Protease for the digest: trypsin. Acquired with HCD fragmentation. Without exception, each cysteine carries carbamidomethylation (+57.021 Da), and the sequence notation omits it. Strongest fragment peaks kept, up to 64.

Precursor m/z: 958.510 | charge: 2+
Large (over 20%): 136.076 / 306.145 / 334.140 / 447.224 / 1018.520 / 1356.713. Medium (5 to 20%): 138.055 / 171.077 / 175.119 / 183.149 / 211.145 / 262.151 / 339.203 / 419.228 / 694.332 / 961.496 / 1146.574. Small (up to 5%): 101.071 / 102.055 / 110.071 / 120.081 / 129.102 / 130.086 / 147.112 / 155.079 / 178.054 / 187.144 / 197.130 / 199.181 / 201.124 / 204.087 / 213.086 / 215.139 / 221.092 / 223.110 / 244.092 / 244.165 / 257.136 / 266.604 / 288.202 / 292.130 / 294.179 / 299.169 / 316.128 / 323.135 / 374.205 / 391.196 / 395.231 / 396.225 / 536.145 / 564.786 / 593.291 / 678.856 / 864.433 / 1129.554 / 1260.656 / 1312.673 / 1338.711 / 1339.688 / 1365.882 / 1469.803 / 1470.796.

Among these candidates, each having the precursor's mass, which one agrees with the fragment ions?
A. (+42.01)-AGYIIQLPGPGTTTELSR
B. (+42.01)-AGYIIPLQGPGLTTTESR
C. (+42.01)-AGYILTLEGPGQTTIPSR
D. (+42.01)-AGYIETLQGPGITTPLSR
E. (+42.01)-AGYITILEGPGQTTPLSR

Option: B; peptide: (+42.01)-AGYIIPLQGPGLTTTESR.

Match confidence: 99%
Fragment ions: imm. Q 101.071 | imm. E 102.055 | imm. Y 136.076 | b2 171.077 | y1 175.119 | int. IP-28 183.149 | int. LT-28 187.144 | int. LT-18 197.130 | int. IP 211.145 | int. LT 215.139 | int. GY 221.092 | y2 262.151 | int. LQG 299.169 | a3 306.145 | b3-18 316.128 | b3 334.140 | int. PLQ 339.203 | y3 391.196 | int. PLQG 396.225 | a4 419.228 | b4 447.224 | y11-18^2 564.786 | y5 593.291 | y13^2 678.856 | y6 694.332 | y8 864.433 | y9 961.496 | y10 1018.520 | y11-17 1129.554 | y11 1146.574 | y13-18 1338.711 | y13-17 1339.688 | y13 1356.713 | y14 1469.803 | y14 isotope 1470.796